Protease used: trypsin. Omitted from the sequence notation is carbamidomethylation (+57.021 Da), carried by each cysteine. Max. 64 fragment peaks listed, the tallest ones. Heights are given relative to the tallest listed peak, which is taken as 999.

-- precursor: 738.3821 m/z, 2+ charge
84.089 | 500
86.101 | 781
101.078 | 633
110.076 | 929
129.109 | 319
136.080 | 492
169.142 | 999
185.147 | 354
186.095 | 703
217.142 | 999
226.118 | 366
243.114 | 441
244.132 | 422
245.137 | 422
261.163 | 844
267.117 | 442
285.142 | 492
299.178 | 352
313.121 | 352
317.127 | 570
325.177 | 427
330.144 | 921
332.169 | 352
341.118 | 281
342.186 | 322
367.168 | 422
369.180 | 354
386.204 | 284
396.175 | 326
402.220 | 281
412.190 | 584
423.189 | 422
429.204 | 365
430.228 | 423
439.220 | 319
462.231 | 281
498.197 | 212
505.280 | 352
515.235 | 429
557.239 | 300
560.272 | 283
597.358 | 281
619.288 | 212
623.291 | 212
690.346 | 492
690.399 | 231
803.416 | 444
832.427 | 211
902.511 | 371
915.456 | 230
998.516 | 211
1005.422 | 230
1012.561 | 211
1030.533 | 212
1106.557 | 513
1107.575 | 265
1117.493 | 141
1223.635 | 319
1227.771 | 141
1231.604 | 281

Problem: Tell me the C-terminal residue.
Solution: K, lysine.

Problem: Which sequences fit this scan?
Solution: IMSNQVLGQMINK
ID confidence: very strong

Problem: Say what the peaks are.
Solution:
a2: 217.142
y2-NH3: 244.132
b2: 245.137
y2: 261.163
int. GQM: 317.127
b3: 332.169
y7^2: 402.220
int. SNQV: 429.204
y4: 505.280
b5-NH3: 557.239
y6: 690.346
y7: 803.416
y8: 902.511
y9: 1030.533
y11: 1231.604